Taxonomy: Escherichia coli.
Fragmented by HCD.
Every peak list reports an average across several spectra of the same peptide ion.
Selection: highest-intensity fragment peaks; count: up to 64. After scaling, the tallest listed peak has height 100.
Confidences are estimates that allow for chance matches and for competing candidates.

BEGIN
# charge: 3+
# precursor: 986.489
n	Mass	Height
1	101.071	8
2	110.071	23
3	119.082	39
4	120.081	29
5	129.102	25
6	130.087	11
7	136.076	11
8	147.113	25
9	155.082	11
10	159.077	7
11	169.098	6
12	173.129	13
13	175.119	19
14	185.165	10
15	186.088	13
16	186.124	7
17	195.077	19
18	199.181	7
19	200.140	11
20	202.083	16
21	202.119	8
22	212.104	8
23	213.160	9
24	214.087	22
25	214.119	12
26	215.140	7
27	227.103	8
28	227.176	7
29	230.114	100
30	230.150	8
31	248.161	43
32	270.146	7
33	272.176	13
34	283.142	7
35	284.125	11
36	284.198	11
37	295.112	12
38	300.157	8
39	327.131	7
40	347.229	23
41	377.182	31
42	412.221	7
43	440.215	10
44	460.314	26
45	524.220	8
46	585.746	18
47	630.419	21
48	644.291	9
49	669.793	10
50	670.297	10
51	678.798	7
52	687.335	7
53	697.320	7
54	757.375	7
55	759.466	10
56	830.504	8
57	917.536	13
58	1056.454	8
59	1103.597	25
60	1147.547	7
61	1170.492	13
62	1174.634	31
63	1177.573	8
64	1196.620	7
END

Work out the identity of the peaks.
ion	m/z
y1	147.113
y2	248.161
y3	347.229
y4	460.314
y6	630.419
y7	759.466
y8	830.504
y9	917.536
y11	1103.597
y12	1174.634
b2	230.114
b3	377.182
b4	524.220
b10	1056.454
b11	1170.492
y1-H2O	129.102
y1-NH3	130.087
y2-H2O	230.150
b2-H2O	212.104
a2	202.119
int(GP)	155.082
int(SA)	159.077
int(LV-CO)	185.165
int(AN)	186.088
int(NV-CO)	186.124
int(LL-CO)	199.181
int(SN)	202.083
int(LV)	213.160
int(NV)	214.119
int(LL)	227.176
int(GLL)	284.198
int(FM[+15.9949])	295.112
int(EGL)	300.157
imm Q	101.071
imm F	120.081

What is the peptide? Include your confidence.
TQFM[+15.9949]GPEGVANVSLSNIAGESAEGLLVTK with a sodium ion in place of a proton (+21.982 Da); the site is not settled
Estimated probability: 0.99
Could also be: n/a

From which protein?
Leu/Ile/Val-binding protein (livJ, P0AD96), residues 243 to 271.

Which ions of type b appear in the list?
b2, b3, b4, b10 and b11.

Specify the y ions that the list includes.
y1, y2, y3, y4, y6, y7, y8, y9, y11 and y12.